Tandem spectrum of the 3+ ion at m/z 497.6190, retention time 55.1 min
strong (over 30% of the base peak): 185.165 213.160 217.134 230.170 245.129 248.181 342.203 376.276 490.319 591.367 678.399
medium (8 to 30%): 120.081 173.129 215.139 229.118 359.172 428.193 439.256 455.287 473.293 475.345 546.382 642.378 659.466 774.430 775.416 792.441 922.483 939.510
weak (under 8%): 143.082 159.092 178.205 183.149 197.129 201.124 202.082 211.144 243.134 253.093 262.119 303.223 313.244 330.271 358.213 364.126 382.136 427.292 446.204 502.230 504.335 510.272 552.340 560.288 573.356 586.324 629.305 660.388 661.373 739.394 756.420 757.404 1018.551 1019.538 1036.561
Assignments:
376.276	y1 +K(tmt)
490.319	y2 +N
591.367	y3 +T
678.399	y4 +S
792.441	y5 +N
939.510	y6 +F
1036.561	y7 +P
213.160	b2 +IV
342.203	b3 +E
455.287	b4 +I
552.340	b5 +P
473.293	y2-NH3
573.356	y3-H2O
660.388	y4-H2O
661.373	y4-NH3
774.430	y5-H2O
775.416	y5-NH3
922.483	y6-NH3
1018.551	y7-H2O
1019.538	y7-NH3
510.272	y7-NH3 2+
185.165	a2
427.292	a4
183.149	int(IP-CO)
201.124	int(VE-CO)
202.082	int(NS)
211.144	int(IP)
215.139	int(EI-CO)
217.134	int(PF-CO)
229.118	int(VE)
243.134	int(EI)
245.129	int(PF)
262.119	int(FN)
358.213	int(IPF)
359.172	int(PFN)
439.256	int(VEIP)
446.204	int(PFNS)
120.081	imm(F)
230.170	tag ion
First choice: IVEIPFNSTNK(tmt)
Confidence: almost certain, 99%
Lower-ranked matches: n/a
Formula: C65[13C]4H112N15[15N]O20 | Theoretical neutral mass: 1489.8343 Da | Backbone bonds with an ion: 9 of 10 | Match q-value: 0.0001 | Protein's organism: Mus musculus | Order not shown by the fragments: I1-V2

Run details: Species sampled: Mus musculus. Recorded for this sample: run type: fraction series; material: liver; genotype: Hlcs floxed; time: 24 h fasted; tmt mix: eGFP-injected control and iCre-injected Hlcs liver knockout; fraction: 4. Digestion protease: trypsin. Which instrument and fragmentation? Orbitrap Fusion Lumos and HCD.